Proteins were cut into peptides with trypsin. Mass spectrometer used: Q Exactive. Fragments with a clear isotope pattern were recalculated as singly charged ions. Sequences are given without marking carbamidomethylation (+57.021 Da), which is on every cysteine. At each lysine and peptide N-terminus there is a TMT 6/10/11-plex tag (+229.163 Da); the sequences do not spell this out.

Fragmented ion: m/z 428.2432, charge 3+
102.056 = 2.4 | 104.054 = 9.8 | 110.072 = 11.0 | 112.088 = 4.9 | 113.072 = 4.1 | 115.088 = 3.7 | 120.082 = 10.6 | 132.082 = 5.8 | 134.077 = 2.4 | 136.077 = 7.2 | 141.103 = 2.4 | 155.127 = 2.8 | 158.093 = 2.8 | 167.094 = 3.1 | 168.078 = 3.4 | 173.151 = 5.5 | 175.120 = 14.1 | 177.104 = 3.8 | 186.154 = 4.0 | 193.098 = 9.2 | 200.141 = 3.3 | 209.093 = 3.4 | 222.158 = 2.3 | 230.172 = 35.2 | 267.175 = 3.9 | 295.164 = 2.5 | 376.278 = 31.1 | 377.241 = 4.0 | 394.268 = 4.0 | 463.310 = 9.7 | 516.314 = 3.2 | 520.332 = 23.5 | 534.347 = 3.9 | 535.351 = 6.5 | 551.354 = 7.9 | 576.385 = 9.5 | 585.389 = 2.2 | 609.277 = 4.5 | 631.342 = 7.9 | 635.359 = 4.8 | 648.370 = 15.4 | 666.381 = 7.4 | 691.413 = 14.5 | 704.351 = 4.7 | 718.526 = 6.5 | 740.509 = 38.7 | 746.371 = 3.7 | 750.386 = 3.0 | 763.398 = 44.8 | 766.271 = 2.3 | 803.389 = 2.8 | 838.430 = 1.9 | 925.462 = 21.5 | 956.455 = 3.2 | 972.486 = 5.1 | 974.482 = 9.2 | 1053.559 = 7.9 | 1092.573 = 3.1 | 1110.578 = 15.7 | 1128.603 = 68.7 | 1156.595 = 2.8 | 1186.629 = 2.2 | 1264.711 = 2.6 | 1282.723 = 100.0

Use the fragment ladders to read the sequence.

The neutral mass calculated from the precursor m/z 428.2432 and charge 3+ is 1281.708 Da.

The y ladder begins at 19.018 (water plus a proton) and is read from the C-terminus:
y1 376.278: +357.260 = K(+229.16)
y2 463.310: +87.032 = S
y3 520.332: +57.022 = G
y4 635.359: +115.027 = D
y5 750.386: +115.027 = D
Delta (MH+ - last y): 532.33 = a gap that could be F + R, after taking off the terminal +229.16

b series, read from the N-terminus, starting from a proton (1.007):
b1 377.241: +376.234 = F with the terminal +229.16
b3 648.370: +271.129 = a gap that could be D + R
b4 763.398: +115.028 = D
How far from the last b ion to MH+ minus water? 501.31 = a stretch that the mass alone does not identify

Given the precursor mass, the b ion at 377.241 and the y ion at 750.386 break bonds that are 156.10 apart: R

The matched sequence, FRDDGSK, has a theoretical mass of 1281.708 Da.

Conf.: high
What each peak is: 112.088: immonium R-NH3, 120.082: immonium F, 230.172: tag ion, 267.175: b2++, 376.278: y1, 377.241: b1, 463.310: y2, 516.314: b2-NH3, 520.332: y3, 631.342: b3-NH3, 635.359: y4, 648.370: b3, 746.371: b4-NH3, 750.386: y5, 763.398: b4, 803.389: b5-NH3, 1282.723: precursor